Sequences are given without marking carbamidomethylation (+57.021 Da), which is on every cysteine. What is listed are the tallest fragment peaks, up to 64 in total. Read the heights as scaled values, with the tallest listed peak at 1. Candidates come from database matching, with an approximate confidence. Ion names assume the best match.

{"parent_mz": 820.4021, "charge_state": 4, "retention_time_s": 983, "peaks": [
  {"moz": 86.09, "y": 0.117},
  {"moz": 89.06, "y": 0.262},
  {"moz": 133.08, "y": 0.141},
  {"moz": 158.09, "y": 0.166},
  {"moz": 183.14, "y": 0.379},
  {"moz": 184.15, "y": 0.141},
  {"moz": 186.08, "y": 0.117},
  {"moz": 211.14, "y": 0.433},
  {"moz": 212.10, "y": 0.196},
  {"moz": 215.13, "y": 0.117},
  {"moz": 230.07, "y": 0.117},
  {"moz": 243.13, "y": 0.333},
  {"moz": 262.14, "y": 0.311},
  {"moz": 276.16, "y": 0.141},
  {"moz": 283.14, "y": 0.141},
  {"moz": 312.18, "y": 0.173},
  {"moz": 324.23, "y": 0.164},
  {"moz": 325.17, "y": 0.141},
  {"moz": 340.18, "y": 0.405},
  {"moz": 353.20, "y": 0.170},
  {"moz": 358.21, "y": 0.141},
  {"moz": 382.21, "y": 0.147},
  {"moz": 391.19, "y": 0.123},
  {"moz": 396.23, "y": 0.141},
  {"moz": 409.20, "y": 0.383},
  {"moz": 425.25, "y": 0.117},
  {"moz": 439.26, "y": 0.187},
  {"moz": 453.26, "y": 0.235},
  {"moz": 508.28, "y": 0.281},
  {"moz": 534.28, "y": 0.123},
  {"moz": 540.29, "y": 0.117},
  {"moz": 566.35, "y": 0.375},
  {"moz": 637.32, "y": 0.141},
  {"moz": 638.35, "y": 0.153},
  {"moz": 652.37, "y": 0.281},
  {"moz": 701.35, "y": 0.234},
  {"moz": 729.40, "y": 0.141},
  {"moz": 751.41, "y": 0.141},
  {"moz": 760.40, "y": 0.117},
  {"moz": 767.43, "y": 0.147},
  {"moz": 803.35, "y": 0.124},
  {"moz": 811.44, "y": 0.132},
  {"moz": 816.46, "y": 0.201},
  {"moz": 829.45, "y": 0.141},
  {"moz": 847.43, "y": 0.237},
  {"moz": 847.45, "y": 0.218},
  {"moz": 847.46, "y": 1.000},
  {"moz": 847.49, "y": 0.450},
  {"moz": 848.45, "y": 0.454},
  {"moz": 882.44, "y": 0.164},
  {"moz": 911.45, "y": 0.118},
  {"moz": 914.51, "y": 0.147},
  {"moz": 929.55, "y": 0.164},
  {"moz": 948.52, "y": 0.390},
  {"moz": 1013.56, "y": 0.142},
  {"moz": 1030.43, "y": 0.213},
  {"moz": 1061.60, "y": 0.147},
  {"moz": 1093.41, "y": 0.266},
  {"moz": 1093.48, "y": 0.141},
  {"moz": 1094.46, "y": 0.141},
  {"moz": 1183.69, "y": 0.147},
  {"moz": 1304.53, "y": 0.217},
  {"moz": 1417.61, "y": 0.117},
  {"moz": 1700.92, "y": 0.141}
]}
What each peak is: y2 = 262.14 | y3 = 409.20 | y4 = 508.28 | y5 = 637.32 | y7 = 847.45 | y8 = 948.52 | y9 = 1061.60 | b2 = 186.08 | b3 = 283.14 | b4 = 396.23 | b6 = 638.35 | b7 = 751.41 | b8 = 914.51 | y3-H2O = 391.19 | y7-H2O = 829.45 | a2 = 158.09 | int(PIL) = 324.23 | int(PLEV) = 439.26 | int(PILEL) = 566.35 | int(PLEVFD) = 701.35 | imm L/I = 86.09
Interpretation: NAPILELYPEM[Oxidation]DGRFEDPNLTPLEVFDK 0.90
Calculated mass: 3277.5853 Da | Mass error: -1.8 ppm | Bonds covered: 13 of 27 | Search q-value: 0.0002 | Precursor neutral mass: 3277.579 Da | Order not shown by the fragments: N1-A2, L5-E6, P9-N19, P22-L23, D27-K28

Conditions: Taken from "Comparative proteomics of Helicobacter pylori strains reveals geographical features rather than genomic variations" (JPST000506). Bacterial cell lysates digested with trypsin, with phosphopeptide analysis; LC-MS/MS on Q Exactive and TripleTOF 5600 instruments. Recorded for this sample: organism: Helicobacter pylori. Peptides were produced with trypsin as the protease.